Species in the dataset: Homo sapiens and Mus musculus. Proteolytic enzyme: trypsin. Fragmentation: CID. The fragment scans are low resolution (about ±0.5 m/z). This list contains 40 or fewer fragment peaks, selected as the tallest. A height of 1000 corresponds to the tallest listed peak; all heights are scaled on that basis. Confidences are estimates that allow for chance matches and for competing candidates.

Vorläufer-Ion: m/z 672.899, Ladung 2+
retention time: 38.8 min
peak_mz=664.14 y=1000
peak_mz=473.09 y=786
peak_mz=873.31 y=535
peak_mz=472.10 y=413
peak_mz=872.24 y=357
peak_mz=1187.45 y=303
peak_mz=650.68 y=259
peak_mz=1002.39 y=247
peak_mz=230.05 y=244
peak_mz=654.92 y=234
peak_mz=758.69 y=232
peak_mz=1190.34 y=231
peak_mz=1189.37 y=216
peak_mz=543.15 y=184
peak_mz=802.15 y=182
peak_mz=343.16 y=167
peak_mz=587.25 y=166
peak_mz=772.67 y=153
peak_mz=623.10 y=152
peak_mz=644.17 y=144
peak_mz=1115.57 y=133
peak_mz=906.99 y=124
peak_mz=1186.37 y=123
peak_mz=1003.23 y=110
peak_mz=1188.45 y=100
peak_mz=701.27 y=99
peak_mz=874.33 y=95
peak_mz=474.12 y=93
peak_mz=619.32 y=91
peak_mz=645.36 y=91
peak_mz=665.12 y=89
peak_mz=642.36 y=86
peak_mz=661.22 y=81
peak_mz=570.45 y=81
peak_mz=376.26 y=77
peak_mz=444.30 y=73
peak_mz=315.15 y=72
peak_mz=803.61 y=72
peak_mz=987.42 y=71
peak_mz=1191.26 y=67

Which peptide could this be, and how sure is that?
{"[+229.1629]-LEATNNPK[+229.1629]": "99%"}

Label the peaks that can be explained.
315.15 -> a1, 343.16 -> b1, 376.26 -> y1, 444.30 -> a2, 472.10 -> b2, 473.09 -> y2, 474.12 -> y2+i, 543.15 -> b3, 587.25 -> y3, 644.17 -> b4, 664.14 -> p-H2O²⁺, 701.27 -> y4, 802.15 -> y5, 872.24 -> b6, 873.31 -> y6, 874.33 -> y6+i, 1002.39 -> y7, 1003.23 -> y7+i

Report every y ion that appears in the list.
y1, y2, y3, y4, y5, y6 and y7.

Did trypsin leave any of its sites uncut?
None.